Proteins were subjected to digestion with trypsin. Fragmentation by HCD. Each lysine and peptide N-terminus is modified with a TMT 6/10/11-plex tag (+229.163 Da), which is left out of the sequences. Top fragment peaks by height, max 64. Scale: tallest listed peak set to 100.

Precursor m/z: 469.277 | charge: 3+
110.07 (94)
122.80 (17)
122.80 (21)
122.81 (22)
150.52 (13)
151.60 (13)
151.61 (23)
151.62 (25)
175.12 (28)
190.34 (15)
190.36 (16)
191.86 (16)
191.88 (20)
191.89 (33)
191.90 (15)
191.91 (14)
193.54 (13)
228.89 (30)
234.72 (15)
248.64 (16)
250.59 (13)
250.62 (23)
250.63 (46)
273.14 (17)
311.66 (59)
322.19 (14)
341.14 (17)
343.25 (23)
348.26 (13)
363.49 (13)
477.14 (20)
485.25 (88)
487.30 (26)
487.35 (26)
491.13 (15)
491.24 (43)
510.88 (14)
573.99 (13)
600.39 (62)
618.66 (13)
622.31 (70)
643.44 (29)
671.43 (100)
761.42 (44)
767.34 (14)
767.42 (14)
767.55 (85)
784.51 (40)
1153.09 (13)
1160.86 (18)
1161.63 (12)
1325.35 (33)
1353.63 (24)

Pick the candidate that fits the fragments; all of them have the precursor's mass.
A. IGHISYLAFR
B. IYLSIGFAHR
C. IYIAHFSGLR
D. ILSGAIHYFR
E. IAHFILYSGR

It's D: ILSGAIHYFR. Number of matched b and y ions: 3 for A, 2 for B, 2 for C, 9 for D and 2 for E.

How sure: 99%
Ions assigned:
110.07	Imm-H
175.12	y1+
311.66	y4++
322.19	y2+
343.25	b1+
485.25	y3+
600.39	b4+
622.31	y4+
643.44	a5+
671.43	b5+
784.51	b6+